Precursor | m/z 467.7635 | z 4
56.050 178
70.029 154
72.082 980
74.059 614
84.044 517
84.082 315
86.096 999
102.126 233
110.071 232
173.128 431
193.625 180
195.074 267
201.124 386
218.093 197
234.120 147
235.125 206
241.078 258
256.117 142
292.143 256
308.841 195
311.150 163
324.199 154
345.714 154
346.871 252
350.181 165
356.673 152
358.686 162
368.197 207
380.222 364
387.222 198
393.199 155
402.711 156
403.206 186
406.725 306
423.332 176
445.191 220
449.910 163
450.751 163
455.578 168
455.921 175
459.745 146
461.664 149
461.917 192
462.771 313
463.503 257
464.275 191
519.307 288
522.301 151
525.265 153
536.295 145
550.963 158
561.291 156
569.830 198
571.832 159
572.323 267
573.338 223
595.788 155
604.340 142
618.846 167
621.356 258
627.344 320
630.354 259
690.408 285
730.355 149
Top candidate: VTVSLDDTIILHGGGDKK, very likely, 90%
Chemical formula: C81H138N22O28 | Theoretical neutral mass: 1867.0051 Da | Matched intensity: 40% | Bond coverage: 8 of 17 | Protein match: Chaperonin CPN60-like 2 (L484_005105, W9SI39) | Position in protein: 308-325 | Residues the ladder does not order: V1-T2, V3-S4, L5-D6, I10-H12, G13-K17
Explained peaks:
86.10 imm L/I
72.08 imm V
74.06 y1 2+
173.13 a2
201.12 b2
380.22 y11 3+
627.34 y12 2+
462.77 y9 2+
519.31 y10 2+
463.50 precursor-NH3 4+
110.07 imm H
445.19 internal LDDT
569.83 y11 2+
387.22 b4
308.84 y9 3+
561.29 y6
730.36 b7

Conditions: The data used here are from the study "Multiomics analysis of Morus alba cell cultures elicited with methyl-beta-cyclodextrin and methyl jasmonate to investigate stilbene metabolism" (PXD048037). In terms of species, the sample is from Morus alba. Experimental condition: material: suspension culture cells; extract: total protein, phenol extraction, tryptic digest; treatment: control (unelicited); time: 24 h. Proteins were digested with trypsin. MS/MS on 6550 iFunnel Q-TOF LC/MS, fragmentation by CID.